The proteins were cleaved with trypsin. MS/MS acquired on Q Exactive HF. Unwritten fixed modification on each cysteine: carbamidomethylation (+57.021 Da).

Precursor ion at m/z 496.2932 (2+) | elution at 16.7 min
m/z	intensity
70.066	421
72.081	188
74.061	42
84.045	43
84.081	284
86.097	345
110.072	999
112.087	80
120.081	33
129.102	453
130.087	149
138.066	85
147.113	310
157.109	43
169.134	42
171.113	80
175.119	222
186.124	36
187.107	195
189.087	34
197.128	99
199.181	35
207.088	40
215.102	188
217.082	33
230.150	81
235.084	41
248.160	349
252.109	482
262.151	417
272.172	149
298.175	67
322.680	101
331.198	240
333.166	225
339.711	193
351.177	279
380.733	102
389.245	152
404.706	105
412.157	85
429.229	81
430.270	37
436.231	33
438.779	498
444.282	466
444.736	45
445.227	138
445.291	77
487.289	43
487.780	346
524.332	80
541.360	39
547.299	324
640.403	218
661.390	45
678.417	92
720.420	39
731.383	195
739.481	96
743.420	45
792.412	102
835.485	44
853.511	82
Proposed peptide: DVVHLRPR
Probability correct: 0.95
Also possible: n/a
Theoretical neutral mass: 990.5723 Da
Precursor error: -0.5 ppm
Matched intensity: 44%
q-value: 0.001
Observed mass: 990.572 Da
Residues the ladder does not order: L5-R6
Identified fragments:
m/z 175.119: y1
m/z 272.172: y2
m/z 541.360: y4
m/z 678.417: y5
m/z 339.711: y5++
m/z 389.245: y6++
m/z 438.779: y7++
m/z 215.102: b2
m/z 720.420: b6
m/z 157.109: y1-H2O
m/z 524.332: y4-NH3
m/z 661.390: y5-NH3
m/z 331.198: y5-NH3++
m/z 380.733: y6-NH3++
m/z 430.270: y7-NH3++
m/z 187.107: a2
m/z 487.289: p-H2O++
m/z 487.780: p-NH3++
m/z 70.066: imm. P
m/z 72.081: imm. V
m/z 86.097: imm. L/I
m/z 110.072: imm. H
m/z 112.087: imm. R-NH3
Another precursor seems to contribute: HNVPVPVTK/2 at m/z 495.79, with y1 147.113, y2 248.160, b2 252.109, b3 351.177, y4 444.282, b5 547.299, y6 640.403, b7 743.420, y8 853.511